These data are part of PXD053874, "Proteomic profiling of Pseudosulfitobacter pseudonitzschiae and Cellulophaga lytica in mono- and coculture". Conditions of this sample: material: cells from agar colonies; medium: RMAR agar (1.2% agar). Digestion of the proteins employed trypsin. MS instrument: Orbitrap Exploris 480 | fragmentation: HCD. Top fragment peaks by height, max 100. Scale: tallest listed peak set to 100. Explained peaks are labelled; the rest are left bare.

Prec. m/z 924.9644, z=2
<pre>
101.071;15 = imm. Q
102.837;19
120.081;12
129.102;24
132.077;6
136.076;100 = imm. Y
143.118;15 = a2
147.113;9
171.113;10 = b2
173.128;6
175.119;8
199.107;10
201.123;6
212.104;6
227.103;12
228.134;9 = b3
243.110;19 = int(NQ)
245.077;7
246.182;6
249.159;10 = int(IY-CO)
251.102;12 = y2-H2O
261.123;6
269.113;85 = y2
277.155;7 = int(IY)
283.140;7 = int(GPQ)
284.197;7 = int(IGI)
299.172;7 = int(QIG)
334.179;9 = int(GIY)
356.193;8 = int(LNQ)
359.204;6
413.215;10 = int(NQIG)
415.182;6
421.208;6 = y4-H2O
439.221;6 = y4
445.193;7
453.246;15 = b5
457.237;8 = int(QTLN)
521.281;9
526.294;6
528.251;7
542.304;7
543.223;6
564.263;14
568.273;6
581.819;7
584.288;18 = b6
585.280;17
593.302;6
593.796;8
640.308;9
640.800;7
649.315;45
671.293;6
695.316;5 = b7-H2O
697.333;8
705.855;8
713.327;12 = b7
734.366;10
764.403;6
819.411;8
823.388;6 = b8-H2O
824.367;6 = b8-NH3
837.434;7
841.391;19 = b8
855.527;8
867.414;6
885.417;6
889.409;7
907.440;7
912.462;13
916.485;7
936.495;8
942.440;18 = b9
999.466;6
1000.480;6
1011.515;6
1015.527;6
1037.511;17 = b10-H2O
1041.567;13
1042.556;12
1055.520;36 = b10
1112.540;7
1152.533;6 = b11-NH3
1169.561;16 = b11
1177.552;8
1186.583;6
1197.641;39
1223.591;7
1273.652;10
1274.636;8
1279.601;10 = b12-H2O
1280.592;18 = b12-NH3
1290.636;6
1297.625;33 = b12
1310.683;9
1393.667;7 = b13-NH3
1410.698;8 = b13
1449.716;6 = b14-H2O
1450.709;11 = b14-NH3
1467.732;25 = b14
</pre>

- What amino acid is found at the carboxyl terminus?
  Serine [S].

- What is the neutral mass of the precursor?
  A neutral mass of 1847.914 Da follows from (m/z − 1.00728) × 2.

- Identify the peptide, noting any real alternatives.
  {"GIGPQMEQTLNQIGIYS": "99%"}

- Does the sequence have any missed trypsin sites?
  No, none.

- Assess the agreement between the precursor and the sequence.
  The error is +3.0 ppm, given a calculated m/z of 924.9617.

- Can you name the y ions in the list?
  y2 and y4.

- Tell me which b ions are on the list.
  b2, b3, b5, b6, b7, b8, b9, b10, b11, b12, b13 and b14.